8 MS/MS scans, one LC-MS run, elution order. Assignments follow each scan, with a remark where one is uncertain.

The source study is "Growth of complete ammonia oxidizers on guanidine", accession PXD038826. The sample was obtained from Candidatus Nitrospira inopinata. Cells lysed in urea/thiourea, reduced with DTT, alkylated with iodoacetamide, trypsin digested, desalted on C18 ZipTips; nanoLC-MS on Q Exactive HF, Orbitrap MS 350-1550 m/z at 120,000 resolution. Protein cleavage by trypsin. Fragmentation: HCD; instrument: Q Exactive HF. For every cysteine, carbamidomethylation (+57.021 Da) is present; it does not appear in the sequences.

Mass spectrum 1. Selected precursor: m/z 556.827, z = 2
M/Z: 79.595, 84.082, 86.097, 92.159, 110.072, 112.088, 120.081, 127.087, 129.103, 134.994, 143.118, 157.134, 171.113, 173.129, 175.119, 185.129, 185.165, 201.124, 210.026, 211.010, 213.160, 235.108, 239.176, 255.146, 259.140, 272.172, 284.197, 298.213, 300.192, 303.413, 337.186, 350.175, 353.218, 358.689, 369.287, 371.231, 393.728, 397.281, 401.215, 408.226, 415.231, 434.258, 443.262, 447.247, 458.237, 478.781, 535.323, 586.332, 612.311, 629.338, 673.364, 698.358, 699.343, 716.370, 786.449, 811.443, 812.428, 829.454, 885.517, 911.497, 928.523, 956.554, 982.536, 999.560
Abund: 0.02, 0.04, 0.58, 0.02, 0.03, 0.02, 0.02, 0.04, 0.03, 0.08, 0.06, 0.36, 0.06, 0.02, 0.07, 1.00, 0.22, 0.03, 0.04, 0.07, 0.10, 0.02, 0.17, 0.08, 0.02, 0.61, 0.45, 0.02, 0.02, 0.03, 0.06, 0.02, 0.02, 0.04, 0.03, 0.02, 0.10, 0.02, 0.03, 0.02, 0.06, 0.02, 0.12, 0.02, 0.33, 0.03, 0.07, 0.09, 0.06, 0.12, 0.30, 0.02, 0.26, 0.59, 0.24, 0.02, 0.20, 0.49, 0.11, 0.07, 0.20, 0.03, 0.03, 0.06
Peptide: LAVLSK[Carbamyl]GEPR
Confidence in the match: highly likely, 90%
Elemental formula: C48H85N15O15
Calculated mass: 1111.6350 Da
Fragment annotation: b2 (185.129), y2 (272.172), y6 (716.370), imm. L/I (86.097), y7 (829.454), b3 (284.197), a2 (157.134), y4 (458.237), y6-NH3 (699.343), int(VL-CO) (185.165), y8 (928.523), y7-NH3 (812.428), y5 (629.338), int(VL) (213.160), y2-NH3 (255.146), y1 (175.119), y8-NH3 (911.497), y5-NH3 (612.311), int(AV) (171.113), y9 (999.560), int(AV-CO) (143.118), y7(2+) (415.231), y6(2+) (358.689), y3 (401.215), int(LS) (201.124), a4 (369.287), y9-NH3 (982.536), int(AVLS) (371.231), int(VLS) (300.192), b4 (397.281), y6-NH3(2+) (350.175), int(LS-CO) (173.129), int(SK[Carbamyl]) (259.140), y6-H2O (698.358), imm. R-NH3 (112.088), y7-H2O (811.443)

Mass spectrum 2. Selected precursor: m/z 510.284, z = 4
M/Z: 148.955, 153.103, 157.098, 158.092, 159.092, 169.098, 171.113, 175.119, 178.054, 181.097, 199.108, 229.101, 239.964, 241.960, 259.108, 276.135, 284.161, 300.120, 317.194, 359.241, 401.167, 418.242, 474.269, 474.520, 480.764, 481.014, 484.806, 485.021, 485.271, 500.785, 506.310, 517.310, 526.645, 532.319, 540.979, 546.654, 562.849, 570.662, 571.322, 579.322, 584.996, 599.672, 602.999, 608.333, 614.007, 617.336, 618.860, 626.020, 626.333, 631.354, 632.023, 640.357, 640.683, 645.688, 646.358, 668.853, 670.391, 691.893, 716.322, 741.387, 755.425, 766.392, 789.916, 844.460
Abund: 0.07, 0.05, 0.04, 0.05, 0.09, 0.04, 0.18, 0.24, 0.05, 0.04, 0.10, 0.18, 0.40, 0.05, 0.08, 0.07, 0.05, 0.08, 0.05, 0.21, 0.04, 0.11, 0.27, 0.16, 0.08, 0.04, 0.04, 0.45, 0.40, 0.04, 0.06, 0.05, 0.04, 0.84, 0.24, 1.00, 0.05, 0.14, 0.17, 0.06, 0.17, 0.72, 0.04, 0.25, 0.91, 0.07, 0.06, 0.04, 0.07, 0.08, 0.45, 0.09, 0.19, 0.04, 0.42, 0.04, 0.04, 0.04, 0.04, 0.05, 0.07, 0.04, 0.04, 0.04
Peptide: TPSDVREEIIK[Carbamyl]RPDIAR
Confidence in the match: more likely than not, 75%
Fragment annotation: y13(3+) (546.654), y15(3+) (614.007), y16(4+) (485.021), y16(3+) (646.358), y16(4+) 13C (485.271), y4 (474.269), y1 (175.119), y3 (359.241), a2 (171.113), y14(3+) (584.996), y5 (571.322), b2 (199.108), int(PSD) (300.120), y8(2+) (506.310), y10-NH3(2+) (618.860), y1-NH3 (158.092), y9(2+) (562.849), y11(2+) (691.893), b4 (401.167), b2-H2O (181.097)

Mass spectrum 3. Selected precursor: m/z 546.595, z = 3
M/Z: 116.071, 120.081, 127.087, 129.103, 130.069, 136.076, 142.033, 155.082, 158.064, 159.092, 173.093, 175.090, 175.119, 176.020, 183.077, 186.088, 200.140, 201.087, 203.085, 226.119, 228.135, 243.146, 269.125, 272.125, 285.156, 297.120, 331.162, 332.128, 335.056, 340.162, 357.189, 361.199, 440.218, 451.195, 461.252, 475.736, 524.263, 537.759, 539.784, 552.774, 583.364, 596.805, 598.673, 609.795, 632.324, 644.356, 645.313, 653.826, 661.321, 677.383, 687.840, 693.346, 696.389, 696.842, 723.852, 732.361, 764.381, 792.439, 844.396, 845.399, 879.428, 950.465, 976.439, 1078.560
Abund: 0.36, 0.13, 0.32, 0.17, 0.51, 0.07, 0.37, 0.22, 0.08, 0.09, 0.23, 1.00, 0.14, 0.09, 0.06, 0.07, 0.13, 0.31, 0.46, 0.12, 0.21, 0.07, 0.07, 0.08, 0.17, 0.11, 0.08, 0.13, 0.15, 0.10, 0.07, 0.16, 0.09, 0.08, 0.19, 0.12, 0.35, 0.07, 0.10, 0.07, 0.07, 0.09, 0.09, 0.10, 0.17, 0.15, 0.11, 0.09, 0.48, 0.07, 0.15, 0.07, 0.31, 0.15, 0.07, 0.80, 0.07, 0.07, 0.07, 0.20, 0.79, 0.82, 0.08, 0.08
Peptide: unidentified

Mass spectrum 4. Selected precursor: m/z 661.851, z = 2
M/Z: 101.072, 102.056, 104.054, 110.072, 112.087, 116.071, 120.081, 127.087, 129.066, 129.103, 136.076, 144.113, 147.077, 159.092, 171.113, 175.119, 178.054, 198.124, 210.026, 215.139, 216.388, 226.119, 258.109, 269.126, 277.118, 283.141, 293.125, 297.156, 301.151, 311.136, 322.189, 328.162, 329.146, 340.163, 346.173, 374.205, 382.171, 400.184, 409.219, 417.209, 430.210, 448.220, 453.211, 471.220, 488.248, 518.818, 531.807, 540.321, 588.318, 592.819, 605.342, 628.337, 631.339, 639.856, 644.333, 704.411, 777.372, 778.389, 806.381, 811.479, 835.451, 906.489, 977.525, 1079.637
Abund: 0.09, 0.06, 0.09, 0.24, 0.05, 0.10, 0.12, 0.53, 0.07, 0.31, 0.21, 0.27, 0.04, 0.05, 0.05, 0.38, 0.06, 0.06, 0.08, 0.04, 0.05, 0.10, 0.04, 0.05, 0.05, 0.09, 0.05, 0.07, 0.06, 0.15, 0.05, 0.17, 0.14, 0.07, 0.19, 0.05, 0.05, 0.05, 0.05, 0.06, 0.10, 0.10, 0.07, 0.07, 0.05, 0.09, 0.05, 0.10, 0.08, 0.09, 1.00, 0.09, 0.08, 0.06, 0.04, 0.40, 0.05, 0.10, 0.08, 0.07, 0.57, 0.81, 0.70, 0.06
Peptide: SSK[Carbamyl]AAMVPVSFR
Confidence in the match: more likely than not, 75%
Not ruled out: [Carbamyl]-SSKAAMVPVSFR - less likely, 15%
The doubt is over which residue is modified.
Fragment annotation, assuming the first: y5 (605.342), y8 (906.489), y9 (977.525), y7 (835.451), y6 (704.411), y1 (175.119), b3 (346.173), b3-H2O (328.162), b3-NH3 (329.146), imm. F (120.081), imm. M (104.054), y5-NH3 (588.318), b5-NH3 (471.220), b4 (417.209), y2 (322.189), y3 (409.219), imm. R-NH3 (112.087), b5 (488.248), b4-NH3 (400.184), a2 (147.077)

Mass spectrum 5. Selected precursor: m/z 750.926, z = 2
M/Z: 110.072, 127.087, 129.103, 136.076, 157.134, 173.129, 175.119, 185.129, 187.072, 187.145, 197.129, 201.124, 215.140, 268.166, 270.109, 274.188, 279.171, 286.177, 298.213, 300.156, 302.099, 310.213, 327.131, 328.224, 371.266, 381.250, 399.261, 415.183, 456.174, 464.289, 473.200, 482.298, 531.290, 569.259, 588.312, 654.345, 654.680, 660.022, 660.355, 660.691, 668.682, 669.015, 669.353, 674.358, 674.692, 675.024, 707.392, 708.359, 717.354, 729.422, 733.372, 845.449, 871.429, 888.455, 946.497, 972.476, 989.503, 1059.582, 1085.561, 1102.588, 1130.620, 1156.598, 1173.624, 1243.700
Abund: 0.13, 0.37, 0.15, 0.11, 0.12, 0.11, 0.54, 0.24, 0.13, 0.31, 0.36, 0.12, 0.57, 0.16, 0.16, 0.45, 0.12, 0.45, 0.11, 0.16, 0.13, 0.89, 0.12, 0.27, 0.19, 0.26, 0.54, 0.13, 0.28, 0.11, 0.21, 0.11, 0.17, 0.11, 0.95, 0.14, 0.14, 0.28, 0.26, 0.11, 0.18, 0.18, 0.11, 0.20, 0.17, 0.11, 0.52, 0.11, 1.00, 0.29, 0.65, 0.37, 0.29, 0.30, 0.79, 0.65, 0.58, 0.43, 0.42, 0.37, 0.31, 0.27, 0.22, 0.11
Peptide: LTLALTK[Carbamyl]EGGAEVR
Confidence in the match: highly likely, 90%
Elemental formula: C64H113N19O22
Calculated mass: 1499.8308 Da
Fragment annotation: y7 (717.354), y6 (588.312), b3-H2O (310.213), y9-NH3 (972.476), y9 (989.503), b2 (215.140), y1 (175.119), b4 (399.261), int(TLA) (286.177), y2 (274.188), y10-NH3 (1085.561), y10 (1102.588), b2-H2O (197.129), a2 (187.145), y8 (888.455), y8-NH3 (871.429), y11-NH3 (1156.598), b3 (328.224), b4-H2O (381.250), int(LA) (185.129), y11 (1173.624), a4 (371.266), y5 (531.290), int(TLA-H2O) (268.166), int(AEV) (300.156), int(EG) (187.072), int(LA-CO) (157.134), int(LAL) (298.213)

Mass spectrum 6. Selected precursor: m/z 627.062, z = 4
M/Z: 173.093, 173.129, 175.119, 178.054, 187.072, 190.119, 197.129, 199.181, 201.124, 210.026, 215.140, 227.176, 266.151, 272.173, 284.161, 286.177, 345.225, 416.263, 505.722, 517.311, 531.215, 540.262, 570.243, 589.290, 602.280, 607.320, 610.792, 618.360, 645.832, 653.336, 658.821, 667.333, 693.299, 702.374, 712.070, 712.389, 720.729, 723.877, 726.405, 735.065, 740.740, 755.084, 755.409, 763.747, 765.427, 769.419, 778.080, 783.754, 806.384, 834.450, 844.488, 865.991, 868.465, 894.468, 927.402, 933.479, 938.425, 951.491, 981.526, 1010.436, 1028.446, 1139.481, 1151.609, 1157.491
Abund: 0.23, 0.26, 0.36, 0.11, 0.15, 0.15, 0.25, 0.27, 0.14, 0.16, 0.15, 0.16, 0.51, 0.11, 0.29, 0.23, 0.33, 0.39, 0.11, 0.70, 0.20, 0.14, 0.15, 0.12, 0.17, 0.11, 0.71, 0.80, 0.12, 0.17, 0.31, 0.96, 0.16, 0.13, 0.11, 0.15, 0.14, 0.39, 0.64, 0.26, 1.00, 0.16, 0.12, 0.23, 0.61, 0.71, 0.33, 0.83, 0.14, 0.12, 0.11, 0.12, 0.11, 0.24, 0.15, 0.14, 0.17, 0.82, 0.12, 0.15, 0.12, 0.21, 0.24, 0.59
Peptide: MTVHATNN[Deamidated]GTEPVSIGEFTTAGIR picked at isotope +1
Confidence in the match: more likely than not, 75%
Not ruled out: MTVHATN[Deamidated]NGTEPVSIGEFTTAGIR picked at isotope +1 - less likely, 10%
Fragment annotation, assuming the first: y9 (951.491), y6 (618.360), y5 (517.311), y7 (765.427), b11 (1157.491), int(PVS-H2O) (266.151), y4 (416.263), y1 (175.119), y3 (345.225), int(PVS) (284.161), y11 (1151.609), y8 (894.468), b11-H2O (1139.481), b10-H2O (1010.436), b9 (927.402), b11-H2O(2+) (570.243), b5 (540.262), y9-H2O (933.479), b10 (1028.446), b10-H2O(2+) (505.722)

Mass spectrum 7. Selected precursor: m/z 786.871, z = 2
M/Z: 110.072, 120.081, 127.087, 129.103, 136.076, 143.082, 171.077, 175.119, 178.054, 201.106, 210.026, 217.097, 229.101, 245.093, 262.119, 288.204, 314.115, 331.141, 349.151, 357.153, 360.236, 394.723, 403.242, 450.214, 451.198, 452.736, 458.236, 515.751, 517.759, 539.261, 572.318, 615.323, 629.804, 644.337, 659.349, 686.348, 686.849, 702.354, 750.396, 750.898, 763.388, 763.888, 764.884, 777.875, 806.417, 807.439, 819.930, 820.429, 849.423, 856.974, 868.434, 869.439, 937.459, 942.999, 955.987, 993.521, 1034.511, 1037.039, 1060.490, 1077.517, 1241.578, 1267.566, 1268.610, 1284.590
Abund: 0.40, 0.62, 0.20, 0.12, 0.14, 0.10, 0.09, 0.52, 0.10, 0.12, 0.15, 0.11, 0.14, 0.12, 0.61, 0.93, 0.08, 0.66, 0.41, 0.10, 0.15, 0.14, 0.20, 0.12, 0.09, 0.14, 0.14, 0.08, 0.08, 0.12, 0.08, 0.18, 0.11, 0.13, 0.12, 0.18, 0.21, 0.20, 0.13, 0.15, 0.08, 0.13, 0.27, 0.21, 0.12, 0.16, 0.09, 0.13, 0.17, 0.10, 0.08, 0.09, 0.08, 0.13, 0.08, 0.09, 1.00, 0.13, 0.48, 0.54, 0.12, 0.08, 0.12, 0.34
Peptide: FNSFPMFSPDGK[Carbamyl]R
Confidence in the match: highly likely, 85%
Elemental formula: C71H101N19O20S
Calculated mass: 1571.7191 Da
Fragment annotation: b3-H2O (331.141), imm. F (120.081), b2 (262.119), y9 (1077.517), y1 (175.119), y9-NH3 (1060.490), b3 (349.151), y6 (702.354), y3 (403.242), y5 (615.323), y7 (849.423), b2-NH3 (245.093), y9(2+) (539.261)

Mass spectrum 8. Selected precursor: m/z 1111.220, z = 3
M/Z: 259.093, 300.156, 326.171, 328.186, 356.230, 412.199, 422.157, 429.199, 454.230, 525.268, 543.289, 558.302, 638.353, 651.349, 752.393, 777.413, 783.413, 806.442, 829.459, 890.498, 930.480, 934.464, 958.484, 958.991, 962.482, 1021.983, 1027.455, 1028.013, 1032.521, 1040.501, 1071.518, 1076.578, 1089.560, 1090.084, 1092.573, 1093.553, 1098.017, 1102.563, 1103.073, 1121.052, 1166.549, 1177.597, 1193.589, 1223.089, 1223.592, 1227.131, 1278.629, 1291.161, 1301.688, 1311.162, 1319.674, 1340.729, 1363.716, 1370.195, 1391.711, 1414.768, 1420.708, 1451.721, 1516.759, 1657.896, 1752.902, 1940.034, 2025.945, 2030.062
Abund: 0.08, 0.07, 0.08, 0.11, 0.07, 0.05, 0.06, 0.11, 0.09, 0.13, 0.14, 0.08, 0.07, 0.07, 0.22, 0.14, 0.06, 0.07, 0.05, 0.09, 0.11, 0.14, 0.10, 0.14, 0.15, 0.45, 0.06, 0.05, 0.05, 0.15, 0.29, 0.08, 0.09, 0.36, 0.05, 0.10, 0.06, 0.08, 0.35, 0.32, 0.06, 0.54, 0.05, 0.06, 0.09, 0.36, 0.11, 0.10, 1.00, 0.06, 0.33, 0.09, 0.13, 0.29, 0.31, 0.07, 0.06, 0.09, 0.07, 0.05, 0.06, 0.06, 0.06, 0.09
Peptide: AVEEYTGQVLVVPYSAVGIRGDCDFMLWR picked at isotope +1
Confidence in the match: highly likely, 90%
Elemental formula: C150H228N38O44S2
Calculated mass: 3329.6213 Da
Fragment annotation: y20(2+) (1177.597), y17(2+) (1021.983), y21(2+) (1227.131), y23(2+) (1319.674), y19(2+) (1121.052), y18(2+) (1071.518), y24(2+) (1370.195), y5 (752.393), b4 (429.199), y22(2+) (1291.161), y25(2+) (1451.721), b3 (300.156), y7 (1027.455), int(EEY) (422.157), y23-NH3(2+) (1311.162), y17-NH3 (2025.945)